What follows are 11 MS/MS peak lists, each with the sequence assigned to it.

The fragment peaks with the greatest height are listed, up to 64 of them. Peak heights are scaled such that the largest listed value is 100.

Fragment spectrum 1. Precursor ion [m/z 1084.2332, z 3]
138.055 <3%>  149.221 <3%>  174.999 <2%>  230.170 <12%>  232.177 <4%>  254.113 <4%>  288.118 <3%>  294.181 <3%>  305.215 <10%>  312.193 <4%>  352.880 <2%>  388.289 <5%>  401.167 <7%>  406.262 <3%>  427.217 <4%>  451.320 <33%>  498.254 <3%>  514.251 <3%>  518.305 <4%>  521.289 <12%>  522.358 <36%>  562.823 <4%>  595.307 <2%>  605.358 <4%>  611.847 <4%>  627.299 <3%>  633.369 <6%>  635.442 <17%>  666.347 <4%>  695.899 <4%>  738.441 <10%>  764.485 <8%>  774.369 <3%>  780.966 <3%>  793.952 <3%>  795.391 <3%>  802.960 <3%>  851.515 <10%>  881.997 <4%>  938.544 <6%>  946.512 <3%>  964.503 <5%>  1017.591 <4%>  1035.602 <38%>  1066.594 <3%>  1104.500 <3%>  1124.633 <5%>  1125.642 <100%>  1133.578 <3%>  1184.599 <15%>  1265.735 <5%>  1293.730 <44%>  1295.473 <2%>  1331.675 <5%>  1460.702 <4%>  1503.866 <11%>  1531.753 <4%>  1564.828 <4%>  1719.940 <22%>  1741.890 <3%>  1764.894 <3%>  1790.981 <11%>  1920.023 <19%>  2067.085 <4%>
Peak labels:
y1 451.320
y2 522.358
y3 635.442
y4 764.485
y5 851.515
y6 938.544
y7 1035.602
y7^2 518.305
y8 1184.599
y9 1331.675
y10 1460.702
y11 1531.753
b1 406.262
b2 521.289
b5 1125.642
b6^2 611.847
b7 1293.730
b8^2 695.899
b9 1503.866
b10^2 802.960
b11 1719.940
b12 1790.981
b13 1920.023
b14 2067.085
y7-18 1017.591
b10-18^2 793.952
a7 1265.735
TDA internal 288.118
PIT-18 internal 294.181
PIT internal 312.193
PSSE internal 401.167
PITD internal 427.217
PITDA internal 498.254
PSSEI internal 514.251
PAPITD internal 595.307
DK[+304.2071]G internal 605.358
PITDAE internal 627.299
intact tag 305.215
Assignment: [+304.2071]-TDK[+304.2071]GDPAPITDAEFC[+45.9877]PSSEIAK[+304.2071]
Chance of being right: 90%

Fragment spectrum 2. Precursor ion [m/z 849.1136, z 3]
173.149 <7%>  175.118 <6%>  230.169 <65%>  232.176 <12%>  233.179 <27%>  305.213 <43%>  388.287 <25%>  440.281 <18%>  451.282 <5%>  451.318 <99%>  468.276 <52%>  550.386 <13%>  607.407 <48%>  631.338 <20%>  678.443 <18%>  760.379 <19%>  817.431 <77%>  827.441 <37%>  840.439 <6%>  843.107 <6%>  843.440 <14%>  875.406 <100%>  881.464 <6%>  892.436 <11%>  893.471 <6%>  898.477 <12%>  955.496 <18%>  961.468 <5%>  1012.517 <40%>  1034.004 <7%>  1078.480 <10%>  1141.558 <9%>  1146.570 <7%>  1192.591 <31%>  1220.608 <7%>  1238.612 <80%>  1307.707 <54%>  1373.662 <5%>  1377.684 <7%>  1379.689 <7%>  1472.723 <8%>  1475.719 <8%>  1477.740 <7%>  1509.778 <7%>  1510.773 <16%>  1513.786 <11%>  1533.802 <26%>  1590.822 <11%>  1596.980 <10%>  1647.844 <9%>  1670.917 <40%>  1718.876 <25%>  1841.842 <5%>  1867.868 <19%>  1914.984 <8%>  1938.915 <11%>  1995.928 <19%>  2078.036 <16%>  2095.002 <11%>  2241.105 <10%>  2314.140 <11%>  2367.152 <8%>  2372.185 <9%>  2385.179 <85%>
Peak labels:
y1 451.318
y2 550.386
y3 607.407
y4 678.443
y5 827.441
y6 898.477
y7 955.496
y8 1012.517
y9 1141.558
y10 1238.612
y11 1670.917
y12^2 893.471
y13 1914.984
y14 2078.036
b1 468.276
b2 631.338
b3 760.379
b4 875.406
b5 1307.707
b7 1533.802
b8 1590.822
b9 1647.844
b10 1718.876
b11 1867.868
b12 1938.915
b13 1995.928
b14 2095.002
y10-18 1220.608
a1 440.281
parent-18^3 843.107
parent-17^3 843.440
YEDK[+304.2071] internal 840.439
intact tag 305.213
Assignment: [+304.2071]-YYEDK[+304.2071]PEGGAC[+45.9877]AGVK[+304.2071]
Chance of being right: 90%

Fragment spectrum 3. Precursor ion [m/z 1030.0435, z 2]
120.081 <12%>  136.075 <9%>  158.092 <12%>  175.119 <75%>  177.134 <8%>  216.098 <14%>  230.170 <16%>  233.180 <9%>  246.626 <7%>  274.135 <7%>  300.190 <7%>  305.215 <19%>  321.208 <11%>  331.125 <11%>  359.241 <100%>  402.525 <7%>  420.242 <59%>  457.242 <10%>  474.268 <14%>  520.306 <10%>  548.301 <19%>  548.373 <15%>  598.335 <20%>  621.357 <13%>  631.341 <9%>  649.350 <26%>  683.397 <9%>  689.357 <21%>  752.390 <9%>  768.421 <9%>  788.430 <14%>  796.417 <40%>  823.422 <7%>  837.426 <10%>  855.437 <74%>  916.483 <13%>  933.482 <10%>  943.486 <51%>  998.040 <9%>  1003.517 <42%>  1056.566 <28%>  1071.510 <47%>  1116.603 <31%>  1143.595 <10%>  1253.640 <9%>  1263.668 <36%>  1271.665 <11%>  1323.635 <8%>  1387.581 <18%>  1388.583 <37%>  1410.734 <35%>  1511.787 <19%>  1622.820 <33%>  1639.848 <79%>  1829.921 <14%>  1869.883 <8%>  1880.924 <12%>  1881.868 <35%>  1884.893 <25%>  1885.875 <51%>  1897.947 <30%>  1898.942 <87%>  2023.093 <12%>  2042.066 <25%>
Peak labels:
y1 175.119
y3 359.241
y4 474.268
y6 689.357
y7 788.430
y8 916.483
y9 1003.517
y10 1116.603
y11 1263.668
y12 1410.734
y13 1511.787
y14 1639.848
b1 420.242
b2 548.301
b3 649.350
b4 796.417
b5 943.486
b6 1056.566
b7 1143.595
b8 1271.665
y1-17 158.092
y4-17 457.242
y14-17 1622.820
b3-18 631.341
b8-18 1253.640
a2 520.306
a3 621.357
a4 768.421
SQ internal 216.098
SQD internal 331.125
imm F 120.081
intact tag 305.215
Assignment: [TMTpro]-DQTFFLSQVSQDALR
Chance of being right: 99%

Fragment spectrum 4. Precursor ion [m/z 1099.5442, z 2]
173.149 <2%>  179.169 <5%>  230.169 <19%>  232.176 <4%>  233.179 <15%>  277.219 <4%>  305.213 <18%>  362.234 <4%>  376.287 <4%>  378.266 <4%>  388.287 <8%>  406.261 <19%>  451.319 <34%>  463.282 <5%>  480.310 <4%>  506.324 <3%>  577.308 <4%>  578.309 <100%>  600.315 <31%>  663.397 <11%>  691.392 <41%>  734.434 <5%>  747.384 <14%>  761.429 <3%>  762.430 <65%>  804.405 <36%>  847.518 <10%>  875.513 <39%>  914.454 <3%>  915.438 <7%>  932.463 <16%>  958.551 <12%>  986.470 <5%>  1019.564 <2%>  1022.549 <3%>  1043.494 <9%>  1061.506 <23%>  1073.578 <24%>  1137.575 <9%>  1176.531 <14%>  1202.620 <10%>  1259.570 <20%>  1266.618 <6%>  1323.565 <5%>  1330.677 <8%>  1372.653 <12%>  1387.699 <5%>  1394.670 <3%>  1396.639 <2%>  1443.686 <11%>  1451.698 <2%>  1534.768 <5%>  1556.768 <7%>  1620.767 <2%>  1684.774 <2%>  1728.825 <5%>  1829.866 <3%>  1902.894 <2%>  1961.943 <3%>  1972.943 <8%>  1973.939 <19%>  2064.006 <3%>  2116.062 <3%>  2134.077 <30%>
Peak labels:
y1 451.319
y2 600.315
y3 747.384
y4 804.405
y5 932.463
y6 1061.506
y7 1176.531
y8 1323.565
y11 1620.767
b1 406.261
b2 463.282
b3 578.309
b4 691.392
b5 762.430
b6 875.513
b7 1022.549
b8 1137.575
b9 1266.618
b10 1394.670
b11 1451.698
y5-17 915.438
y6-18 1043.494
y8-64 1259.570
y9-64 1372.653
y10-64 1443.686
y11-64 1556.768
y13-64 1728.825
b7-64 958.551
b8-64 1073.578
b9-64 1202.620
b10-64 1330.677
b11-64 1387.699
b12-64 1534.768
a1 378.266
a4 663.397
a5 734.434
a6 847.518
intact tag 305.213
Assignment: [+304.2071]-TGDIALM[+15.9949]DEQGFC[+45.9877]K[+304.2071]
Chance of being right: 90%

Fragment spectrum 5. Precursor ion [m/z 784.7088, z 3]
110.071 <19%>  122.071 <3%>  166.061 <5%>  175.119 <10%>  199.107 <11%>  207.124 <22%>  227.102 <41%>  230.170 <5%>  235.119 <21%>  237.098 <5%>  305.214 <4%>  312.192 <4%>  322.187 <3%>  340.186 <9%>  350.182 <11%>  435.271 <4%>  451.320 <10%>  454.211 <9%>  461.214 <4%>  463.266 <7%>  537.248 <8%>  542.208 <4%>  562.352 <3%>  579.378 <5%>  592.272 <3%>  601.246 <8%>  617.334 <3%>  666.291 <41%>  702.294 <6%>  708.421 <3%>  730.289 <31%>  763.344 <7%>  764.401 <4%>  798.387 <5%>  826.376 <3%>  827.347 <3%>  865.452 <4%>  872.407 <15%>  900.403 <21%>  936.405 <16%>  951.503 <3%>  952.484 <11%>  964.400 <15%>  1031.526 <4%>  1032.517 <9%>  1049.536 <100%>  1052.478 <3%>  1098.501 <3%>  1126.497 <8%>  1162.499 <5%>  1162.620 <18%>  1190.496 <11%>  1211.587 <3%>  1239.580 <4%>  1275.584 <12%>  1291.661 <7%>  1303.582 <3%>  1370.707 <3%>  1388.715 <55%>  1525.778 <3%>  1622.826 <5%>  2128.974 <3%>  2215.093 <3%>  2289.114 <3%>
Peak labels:
y1 175.119
y5 617.334
y6 764.401
y7 865.452
y8 952.484
y9 1049.536
y10 1162.620
y11 1291.661
y12 1388.715
y13 1525.778
y14 1622.826
b1 454.211
b2 601.246
b3 730.289
b4 827.347
b5 964.400
b7 1190.496
b8 1303.582
y9-18 1031.526
y9-17 1032.517
y12-18 1370.707
b2-64 537.248
b3-64 666.291
b4-64 763.344
b5-64 900.403
b7-64 1126.497
b8-64 1239.580
a3 702.294
a5 936.405
a7 1162.499
a8 1275.584
EP-28 internal 199.107
PH-28 internal 207.124
EP internal 227.102
PH internal 235.119
PEI internal 340.186
EPHP internal 461.214
imm H 110.071
intact tag 305.214
Assignment: [+304.2071]-C[+45.9877]M[+15.9949]EPHPEIPSTFNSLQR
Chance of being right: 90%

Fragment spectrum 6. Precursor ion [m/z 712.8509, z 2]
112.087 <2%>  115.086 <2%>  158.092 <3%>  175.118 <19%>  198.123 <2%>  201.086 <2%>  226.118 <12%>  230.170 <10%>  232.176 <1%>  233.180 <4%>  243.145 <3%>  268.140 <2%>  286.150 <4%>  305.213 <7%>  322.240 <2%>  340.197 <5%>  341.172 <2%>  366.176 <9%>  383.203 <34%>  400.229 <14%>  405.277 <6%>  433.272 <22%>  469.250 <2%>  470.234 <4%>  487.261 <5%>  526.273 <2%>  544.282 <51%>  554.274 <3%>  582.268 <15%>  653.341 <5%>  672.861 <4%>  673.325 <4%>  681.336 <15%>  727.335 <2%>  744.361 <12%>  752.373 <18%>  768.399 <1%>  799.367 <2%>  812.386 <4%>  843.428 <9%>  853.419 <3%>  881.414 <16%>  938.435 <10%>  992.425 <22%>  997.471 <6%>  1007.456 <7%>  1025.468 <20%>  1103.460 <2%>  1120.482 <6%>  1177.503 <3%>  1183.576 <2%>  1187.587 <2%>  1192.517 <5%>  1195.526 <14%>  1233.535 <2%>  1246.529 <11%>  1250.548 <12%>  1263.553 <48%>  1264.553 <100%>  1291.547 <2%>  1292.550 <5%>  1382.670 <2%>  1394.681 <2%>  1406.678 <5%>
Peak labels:
y1 175.118
y3 400.229
y4 487.261
y5 544.282
y6 673.325
y7 744.361
y8 843.428
y9 992.425
b1 433.272
b2 582.268
b3 681.336
b4 752.373
b5 881.414
b6 938.435
b7 1025.468
y1-17 158.092
y2-17 286.150
y3-17 383.203
y4-18 469.250
y4-17 470.234
y5-18 526.273
y7-17 727.335
b7-18 1007.456
a1 405.277
a2 554.274
a3 653.341
a5 853.419
a7 997.471
PQ-28 internal 198.123
AE internal 201.086
PQ internal 226.118
imm R-17 112.087
intact tag 305.213
Assignment: [+304.2071]-QC[+45.9877]VAEGSPQR
Chance of being right: 90%

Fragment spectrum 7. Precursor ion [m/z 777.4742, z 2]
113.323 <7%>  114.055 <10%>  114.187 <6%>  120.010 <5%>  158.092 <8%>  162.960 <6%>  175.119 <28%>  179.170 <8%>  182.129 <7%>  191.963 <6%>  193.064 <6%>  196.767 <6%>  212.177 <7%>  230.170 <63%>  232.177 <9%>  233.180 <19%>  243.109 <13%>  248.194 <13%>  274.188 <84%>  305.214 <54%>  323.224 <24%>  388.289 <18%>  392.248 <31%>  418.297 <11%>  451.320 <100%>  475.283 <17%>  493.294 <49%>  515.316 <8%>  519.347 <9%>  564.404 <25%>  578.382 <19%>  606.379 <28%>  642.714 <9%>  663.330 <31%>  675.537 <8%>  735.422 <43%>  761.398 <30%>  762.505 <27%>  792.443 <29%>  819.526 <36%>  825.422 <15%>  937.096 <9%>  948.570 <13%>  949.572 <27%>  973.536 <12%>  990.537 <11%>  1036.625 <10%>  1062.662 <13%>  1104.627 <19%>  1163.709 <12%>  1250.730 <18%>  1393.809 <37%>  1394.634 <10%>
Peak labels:
y1 451.320
y2 564.404
y4 762.505
y5 819.526
y6 948.570
b1 392.248
b2 493.294
b3 606.379
b4 735.422
b5 792.443
b7 990.537
b2-18 475.283
a3 578.382
intact tag 305.214
Assignment: [TMTpro]-STIEGPTIK[TMTpro]
Chance of being right: 99%

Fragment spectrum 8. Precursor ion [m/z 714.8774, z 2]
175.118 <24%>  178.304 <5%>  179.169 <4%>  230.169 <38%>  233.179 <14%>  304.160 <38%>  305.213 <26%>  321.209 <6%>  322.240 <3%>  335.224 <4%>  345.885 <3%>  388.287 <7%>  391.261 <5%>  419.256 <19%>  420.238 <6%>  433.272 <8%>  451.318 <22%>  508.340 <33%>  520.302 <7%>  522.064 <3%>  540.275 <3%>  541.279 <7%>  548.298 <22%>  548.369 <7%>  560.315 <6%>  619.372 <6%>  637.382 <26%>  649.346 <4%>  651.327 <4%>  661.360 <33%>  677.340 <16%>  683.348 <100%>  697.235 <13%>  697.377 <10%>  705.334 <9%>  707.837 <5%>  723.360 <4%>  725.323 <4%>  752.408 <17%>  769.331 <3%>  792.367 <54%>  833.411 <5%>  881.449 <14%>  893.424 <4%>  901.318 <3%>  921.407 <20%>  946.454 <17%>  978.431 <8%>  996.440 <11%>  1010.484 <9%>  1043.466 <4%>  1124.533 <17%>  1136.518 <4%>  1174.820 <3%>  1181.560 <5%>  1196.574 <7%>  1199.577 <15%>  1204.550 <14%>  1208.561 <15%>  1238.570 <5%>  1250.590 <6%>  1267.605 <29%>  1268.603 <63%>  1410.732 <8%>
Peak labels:
y1 451.318
y2 508.340
y3 637.382
y4 752.408
y5 881.449
y6 1010.484
b1 419.256
b2 548.298
b3 677.340
b4 792.367
b5 921.407
b6 978.431
y3-18 619.372
a1 391.261
a2 520.302
a3 649.346
intact tag 305.213
Assignment: [TMTpro]-NEEDEGK[TMTpro]
Chance of being right: 99%

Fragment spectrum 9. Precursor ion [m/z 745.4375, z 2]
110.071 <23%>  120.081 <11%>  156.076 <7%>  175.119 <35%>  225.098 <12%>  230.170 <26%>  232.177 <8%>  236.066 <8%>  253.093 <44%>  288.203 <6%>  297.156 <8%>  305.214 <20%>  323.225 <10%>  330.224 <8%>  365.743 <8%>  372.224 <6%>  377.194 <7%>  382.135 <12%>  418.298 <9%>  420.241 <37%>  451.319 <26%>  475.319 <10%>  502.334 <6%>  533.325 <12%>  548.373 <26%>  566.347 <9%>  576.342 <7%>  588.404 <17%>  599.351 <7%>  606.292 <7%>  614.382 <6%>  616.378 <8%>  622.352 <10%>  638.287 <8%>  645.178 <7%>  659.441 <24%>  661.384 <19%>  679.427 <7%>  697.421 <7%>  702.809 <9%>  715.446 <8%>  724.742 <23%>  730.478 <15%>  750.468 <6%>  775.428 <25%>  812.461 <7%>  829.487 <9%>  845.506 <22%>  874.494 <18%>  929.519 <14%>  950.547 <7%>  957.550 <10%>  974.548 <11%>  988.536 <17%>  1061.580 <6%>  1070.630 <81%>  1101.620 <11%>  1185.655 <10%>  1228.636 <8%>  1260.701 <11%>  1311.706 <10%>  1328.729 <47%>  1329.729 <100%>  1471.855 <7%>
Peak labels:
y1 175.119
y2 288.203
y4 502.334
y5 616.378
y6 715.446
y7 829.487
y8 957.550
y9 1070.630
b1 420.241
b2 533.325
b3 661.384
b4 775.428
b5 874.494
b6 988.536
b7 1101.620
y3-17 372.224
y5-17 599.351
y7-17 812.461
intact tag 305.214
Assignment: [TMTpro]-DLQNVNITLR
Chance of being right: 99%

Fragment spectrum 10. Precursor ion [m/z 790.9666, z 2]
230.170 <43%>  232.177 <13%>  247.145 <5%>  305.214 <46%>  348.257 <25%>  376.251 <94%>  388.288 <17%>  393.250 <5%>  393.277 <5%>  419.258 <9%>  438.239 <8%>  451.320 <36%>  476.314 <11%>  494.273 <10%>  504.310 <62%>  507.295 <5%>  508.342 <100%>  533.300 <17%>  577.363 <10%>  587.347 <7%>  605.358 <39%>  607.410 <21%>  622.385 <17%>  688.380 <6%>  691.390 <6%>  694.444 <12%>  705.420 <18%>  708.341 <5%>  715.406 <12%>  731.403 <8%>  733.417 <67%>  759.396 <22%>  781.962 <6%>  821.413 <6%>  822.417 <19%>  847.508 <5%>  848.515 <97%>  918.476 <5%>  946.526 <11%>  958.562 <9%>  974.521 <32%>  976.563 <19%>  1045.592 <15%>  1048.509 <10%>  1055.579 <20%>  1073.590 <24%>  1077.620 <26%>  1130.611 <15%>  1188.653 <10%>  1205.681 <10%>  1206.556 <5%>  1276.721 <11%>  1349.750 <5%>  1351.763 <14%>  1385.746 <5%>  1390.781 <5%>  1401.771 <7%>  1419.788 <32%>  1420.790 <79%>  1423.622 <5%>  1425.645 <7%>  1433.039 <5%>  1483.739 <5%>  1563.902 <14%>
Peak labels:
y1 451.320
y2 508.342
y3 607.410
y4 694.444
y6 848.515
y8 1077.620
y9 1205.681
b1 376.251
b2 504.310
b3 605.358
b4 733.417
b7 974.521
b8 1073.590
b9 1130.611
y7-18 958.562
y9-17 1188.653
b3-18 587.347
b4-18 715.406
b8-18 1055.579
a1 348.257
a2 476.314
a3 577.363
a4 705.420
a7 946.526
a8 1045.592
parent-18^2 781.962
intact tag 305.214
Assignment: [TMTpro]-AQTQGPSVGK[TMTpro]
Chance of being right: 99%

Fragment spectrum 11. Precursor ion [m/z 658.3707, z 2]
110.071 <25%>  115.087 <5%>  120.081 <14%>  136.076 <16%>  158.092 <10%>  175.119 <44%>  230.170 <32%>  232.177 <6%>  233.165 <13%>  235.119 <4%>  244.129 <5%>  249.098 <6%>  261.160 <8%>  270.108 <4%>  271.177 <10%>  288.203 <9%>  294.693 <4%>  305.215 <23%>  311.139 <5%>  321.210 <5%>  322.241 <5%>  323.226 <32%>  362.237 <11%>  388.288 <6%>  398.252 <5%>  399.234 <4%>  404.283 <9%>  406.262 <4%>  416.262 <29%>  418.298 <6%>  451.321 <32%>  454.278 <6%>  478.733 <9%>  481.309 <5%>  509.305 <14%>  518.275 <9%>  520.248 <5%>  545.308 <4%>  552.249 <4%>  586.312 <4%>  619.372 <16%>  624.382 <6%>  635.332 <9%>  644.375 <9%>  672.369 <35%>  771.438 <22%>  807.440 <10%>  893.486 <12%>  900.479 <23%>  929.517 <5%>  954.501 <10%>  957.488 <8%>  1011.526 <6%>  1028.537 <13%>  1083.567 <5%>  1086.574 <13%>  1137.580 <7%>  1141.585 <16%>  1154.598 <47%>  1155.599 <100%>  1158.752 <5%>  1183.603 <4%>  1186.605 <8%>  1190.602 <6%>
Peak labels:
y1 175.119
y2 288.203
y3 416.262
y4 545.308
y5 644.375
y6 807.440
y7 954.501
b1 362.237
b2 509.305
b3 672.369
b4 771.438
b5 900.479
b6 1028.537
y1-17 158.092
y2-17 271.177
y3-18 398.252
y3-17 399.234
a2 481.309
imm F 120.081
imm Y 136.076
intact tag 305.215
Assignment: [TMTpro]-GFYVEQLR
Chance of being right: 99%

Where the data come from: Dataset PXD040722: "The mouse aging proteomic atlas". The sample originates from Mus musculus. Peptides were produced with trypsin as the protease. The spectra were recorded on Orbitrap Fusion Lumos.